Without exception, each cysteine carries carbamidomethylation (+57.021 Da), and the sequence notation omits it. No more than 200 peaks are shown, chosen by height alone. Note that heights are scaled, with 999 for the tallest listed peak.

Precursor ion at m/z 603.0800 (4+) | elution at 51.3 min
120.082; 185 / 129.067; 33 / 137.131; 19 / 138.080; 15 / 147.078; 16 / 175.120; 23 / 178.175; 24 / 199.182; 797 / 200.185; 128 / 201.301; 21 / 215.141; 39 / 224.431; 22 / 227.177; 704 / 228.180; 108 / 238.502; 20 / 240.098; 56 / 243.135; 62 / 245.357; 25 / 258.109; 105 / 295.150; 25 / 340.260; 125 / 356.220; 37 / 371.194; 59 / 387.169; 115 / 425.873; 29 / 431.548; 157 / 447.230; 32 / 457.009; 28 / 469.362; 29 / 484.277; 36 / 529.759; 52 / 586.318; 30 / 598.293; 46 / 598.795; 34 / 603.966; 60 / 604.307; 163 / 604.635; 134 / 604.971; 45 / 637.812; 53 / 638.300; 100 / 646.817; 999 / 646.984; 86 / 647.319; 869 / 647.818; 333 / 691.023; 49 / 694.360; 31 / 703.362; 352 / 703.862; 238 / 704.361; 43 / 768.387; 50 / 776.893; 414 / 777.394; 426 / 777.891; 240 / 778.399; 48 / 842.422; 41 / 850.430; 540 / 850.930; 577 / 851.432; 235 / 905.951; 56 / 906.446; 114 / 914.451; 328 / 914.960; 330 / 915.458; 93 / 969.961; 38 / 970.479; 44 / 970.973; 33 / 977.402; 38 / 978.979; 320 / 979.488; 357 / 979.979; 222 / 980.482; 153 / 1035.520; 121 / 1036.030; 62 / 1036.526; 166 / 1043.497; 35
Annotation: 120.082 -> imm(F); 175.120 -> y1; 199.182 -> a2; 200.185 -> a2+i; 215.141 -> internal LE-CO; 227.177 -> b2; 228.180 -> b2+i; 240.098 -> internal EQ-H2O; 243.135 -> internal LE; 258.109 -> internal EQ; 340.260 -> b3; 356.220 -> internal LLE; 371.194 -> internal LEQ; 431.548 -> y12³⁺; 447.230 -> y4; 484.277 -> internal LLEQ; 529.759 -> y10²⁺; 598.293 -> y11²⁺; 598.795 -> y11²⁺+i; 637.812 -> y12-H2O²⁺; 638.300 -> y12-NH3²⁺; 646.817 -> y12²⁺; 647.319 -> y12²⁺+i; 647.818 -> y12²⁺+2i; 694.360 -> y13-H2O²⁺; 703.362 -> y13²⁺; 703.862 -> y13²⁺+i; 704.361 -> y13²⁺+2i; 768.387 -> y14-NH3²⁺; 776.893 -> y14²⁺; 777.394 -> y14²⁺+i; 777.891 -> y14²⁺+2i; 778.399 -> y14²⁺+3i; 850.430 -> y15²⁺; 850.930 -> y15²⁺+i; 851.432 -> y15²⁺+2i; 905.951 -> y16-NH3²⁺; 906.446 -> y16-NH3²⁺+i; 914.451 -> y16²⁺; 914.960 -> y16²⁺+i; 915.458 -> y16²⁺+2i; 969.961 -> y17-H2O²⁺; 970.479 -> y17-NH3²⁺; 970.973 -> y17-NH3²⁺+i; 978.979 -> y17²⁺; 979.488 -> y17²⁺+i; 1035.520 -> y18²⁺; 1036.030 -> y18²⁺+i
Proposed peptide: ILLLEQFFLPHSRGSSHGQSR (almost certain)
Modified residues: none
Formula: C108H169N33O30
Calculated monoisotopic mass: 2408.2713 Da
Intensity explained: 86%
Cleavages seen: 12 of 20
Species: Homo sapiens
Observed mass: 2408.291 Da
Stretches of unproven order: S12-H17, G18-S20

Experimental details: The sample material stems from Homo sapiens. Cleaved with trypsin. The peptide ions were fragmented by HCD.